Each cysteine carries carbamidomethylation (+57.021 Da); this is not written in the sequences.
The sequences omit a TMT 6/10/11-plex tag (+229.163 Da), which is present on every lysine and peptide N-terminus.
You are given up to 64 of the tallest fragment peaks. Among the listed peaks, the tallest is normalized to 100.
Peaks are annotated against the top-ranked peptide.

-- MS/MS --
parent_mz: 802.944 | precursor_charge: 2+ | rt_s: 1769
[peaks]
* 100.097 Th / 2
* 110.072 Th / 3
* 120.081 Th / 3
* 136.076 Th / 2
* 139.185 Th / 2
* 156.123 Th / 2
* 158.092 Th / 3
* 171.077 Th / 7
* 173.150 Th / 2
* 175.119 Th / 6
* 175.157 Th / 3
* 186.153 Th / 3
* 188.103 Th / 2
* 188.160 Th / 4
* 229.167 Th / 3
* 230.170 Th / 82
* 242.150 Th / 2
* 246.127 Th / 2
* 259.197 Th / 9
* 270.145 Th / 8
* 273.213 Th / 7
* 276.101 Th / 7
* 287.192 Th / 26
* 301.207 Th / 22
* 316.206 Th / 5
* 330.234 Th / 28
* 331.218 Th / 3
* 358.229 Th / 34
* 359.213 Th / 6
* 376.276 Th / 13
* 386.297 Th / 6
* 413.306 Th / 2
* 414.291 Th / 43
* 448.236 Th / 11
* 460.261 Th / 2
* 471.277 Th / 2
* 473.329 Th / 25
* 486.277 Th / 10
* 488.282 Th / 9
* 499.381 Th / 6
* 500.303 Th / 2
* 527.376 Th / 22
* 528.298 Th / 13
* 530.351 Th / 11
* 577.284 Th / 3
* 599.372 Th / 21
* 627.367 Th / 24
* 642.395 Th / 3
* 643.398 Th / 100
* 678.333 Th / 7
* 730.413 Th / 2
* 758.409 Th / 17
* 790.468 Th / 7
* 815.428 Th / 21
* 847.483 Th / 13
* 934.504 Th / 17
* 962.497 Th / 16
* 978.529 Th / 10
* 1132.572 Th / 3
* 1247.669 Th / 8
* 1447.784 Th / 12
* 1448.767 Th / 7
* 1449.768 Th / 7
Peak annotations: 376.28 -> y1 +K | 473.33 -> y2 +P | 530.35 -> y3 +G | 643.40 -> y4 +P[Oxidation] | 790.47 -> y5 +F | 847.48 -> y6 +G | 978.53 -> y7 +M | 1247.67 -> y10 +P[Oxidation]GV | 287.19 -> b1 +G | 358.23 -> b2 +A | 471.28 -> b3 +P[Oxidation] | 528.30 -> b4 +G | 627.37 -> b5 +V | 758.41 -> b6 +M | 815.43 -> b7 +G | 962.50 -> b8 +F | 1132.57 -> b10 +P[Oxidation]G | 259.20 -> a1 | 330.23 -> a2 | 500.30 -> a4 | 599.37 -> a5 | 730.41 -> a6 | 934.50 -> a8 | 171.08 -> P[Oxidation]G internal | 270.15 -> P[Oxidation]GV internal | 120.08 -> Imm-F | 230.17 -> intact tag
Best candidate: GAP[Oxidation]GVMGFP[Oxidation]GPK
Match probability: 90%
Modified residues: oxidation on P3 and oxidation on P9 | Elemental formula: C67[13C]8H119N15[15N]2O19S | Calculated mass: 1603.8798 Da | Bonds covered: 11 of 11 | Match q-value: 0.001 | Neutral mass: 1603.873 Da | Stretches of unproven order: none

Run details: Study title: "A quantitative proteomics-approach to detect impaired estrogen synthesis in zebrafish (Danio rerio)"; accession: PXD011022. Organism(s): Danio rerio. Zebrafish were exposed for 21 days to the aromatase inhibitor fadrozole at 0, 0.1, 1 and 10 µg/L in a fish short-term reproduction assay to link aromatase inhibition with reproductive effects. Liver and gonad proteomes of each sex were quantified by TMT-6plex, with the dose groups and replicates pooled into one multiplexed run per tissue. Sample conditions: material: testis; time: 21 days exposure. Proteolysis: trypsin. Acquired on Q Exactive.